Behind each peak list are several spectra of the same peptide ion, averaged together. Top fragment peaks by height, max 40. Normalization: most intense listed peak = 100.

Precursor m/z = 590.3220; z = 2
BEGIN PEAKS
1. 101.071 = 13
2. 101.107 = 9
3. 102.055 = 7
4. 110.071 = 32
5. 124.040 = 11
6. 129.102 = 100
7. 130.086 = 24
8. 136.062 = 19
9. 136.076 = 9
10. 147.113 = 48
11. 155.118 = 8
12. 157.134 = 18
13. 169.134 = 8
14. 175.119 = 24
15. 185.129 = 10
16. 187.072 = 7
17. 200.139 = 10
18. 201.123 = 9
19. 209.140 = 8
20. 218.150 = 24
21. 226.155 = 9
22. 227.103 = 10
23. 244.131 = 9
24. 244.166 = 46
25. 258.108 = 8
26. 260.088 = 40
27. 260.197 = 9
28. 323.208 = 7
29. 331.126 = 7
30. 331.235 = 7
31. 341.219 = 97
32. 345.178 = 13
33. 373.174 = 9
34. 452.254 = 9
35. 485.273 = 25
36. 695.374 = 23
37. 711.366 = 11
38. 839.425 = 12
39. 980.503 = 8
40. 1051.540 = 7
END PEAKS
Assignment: KAGLDPEQPPK [99%]
Mods: none
Monoisotopic mass: 1178.6295 Da
Matched intensity: 63%
Backbone bonds with an ion: 7 of 10
Identified fragments:
BEGIN PEAKS
1. 101.071 = 13 "imm. Q"
2. 101.107 = 9 "a1"
3. 102.055 = 7 "imm. E"
4. 110.071 = 32 "?"
5. 124.040 = 11 "?"
6. 129.102 = 100 "y1-H2O"
7. 130.086 = 24 "y1-NH3"
8. 136.062 = 19 "?"
9. 136.076 = 9 "?"
10. 147.113 = 48 "y1"
11. 155.118 = 8 "?"
12. 157.134 = 18 "?"
13. 169.134 = 8 "?"
14. 175.119 = 24 "?"
15. 185.129 = 10 "?"
16. 187.072 = 7 "?"
17. 200.139 = 10 "b2"
18. 201.123 = 9 "?"
19. 209.140 = 8 "?"
20. 218.150 = 24 "?"
21. 226.155 = 9 "y2-H2O"
22. 227.103 = 10 "int PE"
23. 244.131 = 9 "?"
24. 244.166 = 46 "y2"
25. 258.108 = 8 "int EQ"
26. 260.088 = 40 "?"
27. 260.197 = 9 "?"
28. 323.208 = 7 "y3-H2O"
29. 331.126 = 7 "?"
30. 331.235 = 7 "?"
31. 341.219 = 97 "y3"
32. 345.178 = 13 "?"
33. 373.174 = 9 "?"
34. 452.254 = 9 "y4-NH3"
35. 485.273 = 25 "b5"
36. 695.374 = 23 "y6"
37. 711.366 = 11 "b7"
38. 839.425 = 12 "b8"
39. 980.503 = 8 "y9"
40. 1051.540 = 7 "y10"
END PEAKS

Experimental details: The specimen is from Escherichia coli. Precursors were fragmented using HCD.